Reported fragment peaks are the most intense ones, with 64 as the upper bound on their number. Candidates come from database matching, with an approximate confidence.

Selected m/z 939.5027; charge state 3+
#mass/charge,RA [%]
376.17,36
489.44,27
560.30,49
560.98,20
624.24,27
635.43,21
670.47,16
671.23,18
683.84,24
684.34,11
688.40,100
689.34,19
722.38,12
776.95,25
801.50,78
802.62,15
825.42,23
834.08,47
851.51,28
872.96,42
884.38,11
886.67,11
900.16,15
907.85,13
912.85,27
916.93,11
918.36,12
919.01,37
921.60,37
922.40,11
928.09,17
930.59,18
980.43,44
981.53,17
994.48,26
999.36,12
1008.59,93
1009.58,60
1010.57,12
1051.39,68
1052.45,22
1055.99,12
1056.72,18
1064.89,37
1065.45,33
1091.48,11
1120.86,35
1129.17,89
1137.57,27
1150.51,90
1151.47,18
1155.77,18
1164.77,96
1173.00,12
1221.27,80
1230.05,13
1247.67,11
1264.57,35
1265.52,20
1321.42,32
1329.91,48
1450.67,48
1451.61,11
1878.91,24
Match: (+229.16)-ELYSEEAVNGETQQAHLQAIK(+229.16)
Match confidence: 0.99
Mods: a TMT 6/10/11-plex tag on the N-terminus and a TMT 6/10/11-plex tag on K21 | Formula: C117[13C]8H200N30[15N]2O41 | Mass error: +3.7 ppm | Matched intensity: 74% | Backbone bonds with an ion: 18 of 20 | Source protein: Beta-glucuronidase (uidA, P05804) | Residues: 373-393 | Organism: Escherichia coli
Assigned peaks:
376.17,y1
489.44,y2
560.30,y3
635.43,b3
670.47,y4-H2O
683.84,y10++
688.40,y4
689.34,y4 isotope
722.38,b4
801.50,y5
802.62,y5 isotope
825.42,y13-NH3++ or y13-H2O++
834.08,y13++
851.51,b5
919.01,y15++
980.43,b6
981.53,b6 isotope
999.36,b16-H2O++
1008.59,b16++
1009.58,y7
1010.57,y7 isotope
1051.39,b7
1052.45,b7 isotope
1055.99,b17-H2O++
1064.89,b17++
1091.48,y18++
1129.17,b18++
1137.57,y8
1150.51,b8
1151.47,b8 isotope
1164.77,b19++
1173.00,y19++
1221.27,b20++
1230.05,y20++
1247.67,y9-H2O
1264.57,b9
1265.52,b9 isotope
1450.67,b11
1451.61,b11 isotope
1878.91,b15

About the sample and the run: Origin (species): Escherichia coli. Conditions of this sample: strain: DH5-alpha; material: cell lysate digest; medium: LB broth. Digestion protease: trypsin. Instrument and fragmentation method: Orbitrap Fusion, CID. Expect fragment mass errors of up to 0.5 m/z.